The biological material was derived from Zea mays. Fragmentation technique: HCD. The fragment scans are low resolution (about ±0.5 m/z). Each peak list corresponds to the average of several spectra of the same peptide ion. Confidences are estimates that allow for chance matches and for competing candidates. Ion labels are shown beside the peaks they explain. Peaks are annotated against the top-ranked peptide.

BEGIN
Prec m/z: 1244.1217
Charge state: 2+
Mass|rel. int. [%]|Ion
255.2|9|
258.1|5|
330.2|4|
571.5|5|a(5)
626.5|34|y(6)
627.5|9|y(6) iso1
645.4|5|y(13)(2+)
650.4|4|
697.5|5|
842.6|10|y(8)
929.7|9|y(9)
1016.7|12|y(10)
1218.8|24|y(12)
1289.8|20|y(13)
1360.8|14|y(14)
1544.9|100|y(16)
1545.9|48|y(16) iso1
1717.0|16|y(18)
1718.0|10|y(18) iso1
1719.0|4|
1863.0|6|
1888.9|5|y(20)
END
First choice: WLLADATGDPSAATTSSSEGPALLR 0.90
PTMs: none
Molecular formula: C107H171N29O39
Intensity explained: 89%
Cleavages seen: 10 of 24
Order taken from the database: W1-D5, A6-T7, G8-D9, P10-S11, S18-E19, G20-R25